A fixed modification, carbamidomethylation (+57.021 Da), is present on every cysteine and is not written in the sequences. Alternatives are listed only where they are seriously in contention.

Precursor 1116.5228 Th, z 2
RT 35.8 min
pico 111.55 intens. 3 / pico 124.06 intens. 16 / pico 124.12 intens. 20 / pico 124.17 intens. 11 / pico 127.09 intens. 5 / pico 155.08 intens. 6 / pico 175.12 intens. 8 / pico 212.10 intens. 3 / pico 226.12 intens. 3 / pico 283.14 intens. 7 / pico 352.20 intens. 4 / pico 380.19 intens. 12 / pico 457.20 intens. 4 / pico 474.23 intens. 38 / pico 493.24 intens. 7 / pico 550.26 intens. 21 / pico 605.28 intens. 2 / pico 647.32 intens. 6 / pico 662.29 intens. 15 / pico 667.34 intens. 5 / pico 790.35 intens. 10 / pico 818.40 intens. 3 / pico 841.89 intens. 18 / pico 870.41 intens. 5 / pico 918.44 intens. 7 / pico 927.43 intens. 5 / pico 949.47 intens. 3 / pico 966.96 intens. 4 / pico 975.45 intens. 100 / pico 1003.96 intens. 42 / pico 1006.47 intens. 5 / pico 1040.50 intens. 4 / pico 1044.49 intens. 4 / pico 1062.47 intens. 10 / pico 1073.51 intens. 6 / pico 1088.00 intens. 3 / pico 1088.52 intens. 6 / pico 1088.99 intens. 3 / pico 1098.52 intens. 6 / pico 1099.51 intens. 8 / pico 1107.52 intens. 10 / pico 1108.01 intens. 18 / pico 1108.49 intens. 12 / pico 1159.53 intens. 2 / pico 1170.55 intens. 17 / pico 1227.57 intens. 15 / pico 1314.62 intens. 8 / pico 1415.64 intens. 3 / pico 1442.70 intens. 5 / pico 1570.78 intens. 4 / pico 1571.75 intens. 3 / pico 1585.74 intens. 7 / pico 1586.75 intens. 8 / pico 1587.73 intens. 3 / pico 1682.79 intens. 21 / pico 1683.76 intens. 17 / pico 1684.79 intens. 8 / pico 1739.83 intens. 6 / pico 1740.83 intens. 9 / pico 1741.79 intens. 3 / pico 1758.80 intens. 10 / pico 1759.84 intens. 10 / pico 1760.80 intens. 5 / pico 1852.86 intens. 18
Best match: GPAGPP[Oxidation]GPP[Oxidation]GTSGPP[Oxidation]GLQGMP[Oxidation]GER - 75%
Fragment matches:
pico 111.55 intens. 3 [none] / pico 124.06 intens. 16 [none] / pico 124.12 intens. 20 [none] / pico 124.17 intens. 11 [none] / pico 127.09 intens. 5 [a2] / pico 155.08 intens. 6 [b2] / pico 175.12 intens. 8 [y1] / pico 212.10 intens. 3 [none] / pico 226.12 intens. 3 [b3] / pico 283.14 intens. 7 [b4] / pico 352.20 intens. 4 [a5] / pico 380.19 intens. 12 [b5] / pico 457.20 intens. 4 [y4-NH3] / pico 474.23 intens. 38 [y4] / pico 493.24 intens. 7 [b6] / pico 550.26 intens. 21 [b7] / pico 605.28 intens. 2 [y5] / pico 647.32 intens. 6 [b8] / pico 662.29 intens. 15 [y6] / pico 667.34 intens. 5 [none] / pico 790.35 intens. 10 [y7] / pico 818.40 intens. 3 [none] / pico 841.89 intens. 18 [y17^2] / pico 870.41 intens. 5 [y18^2] / pico 918.44 intens. 7 [b11] / pico 927.43 intens. 5 [none] / pico 949.47 intens. 3 [none] / pico 966.96 intens. 4 [y20-NH3^2] / pico 975.45 intens. 100 [y20^2] / pico 1003.96 intens. 42 [y21^2] / pico 1006.47 intens. 5 [none] / pico 1040.50 intens. 4 [none] / pico 1044.49 intens. 4 [b13-H2O] / pico 1062.47 intens. 10 [b13] / pico 1073.51 intens. 6 [y10] / pico 1088.00 intens. 3 [y23^2] / pico 1088.52 intens. 6 [none] / pico 1088.99 intens. 3 [none] / pico 1098.52 intens. 6 [none] / pico 1099.51 intens. 8 [none] / pico 1107.52 intens. 10 [precursor-H2O^2] / pico 1108.01 intens. 18 [precursor-NH3^2] / pico 1108.49 intens. 12 [none] / pico 1159.53 intens. 2 [b14] / pico 1170.55 intens. 17 [y11] / pico 1227.57 intens. 15 [y12] / pico 1314.62 intens. 8 [y13] / pico 1415.64 intens. 3 [y14] / pico 1442.70 intens. 5 [b17] / pico 1570.78 intens. 4 [none] / pico 1571.75 intens. 3 [none] / pico 1585.74 intens. 7 [y16] / pico 1586.75 intens. 8 [y16 iso1] / pico 1587.73 intens. 3 [none] / pico 1682.79 intens. 21 [y17] / pico 1683.76 intens. 17 [none] / pico 1684.79 intens. 8 [none] / pico 1739.83 intens. 6 [y18] / pico 1740.83 intens. 9 [b20-H2O] / pico 1741.79 intens. 3 [b20-NH3] / pico 1758.80 intens. 10 [b20] / pico 1759.84 intens. 10 [none] / pico 1760.80 intens. 5 [none] / pico 1852.86 intens. 18 [y19]

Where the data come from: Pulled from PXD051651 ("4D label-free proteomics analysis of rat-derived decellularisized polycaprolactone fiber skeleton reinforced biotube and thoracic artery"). Organism of origin: Rattus norvegicus. Enzymatic digestion was performed using trypsin. Which instrument and fragmentation? Orbitrap Fusion and HCD.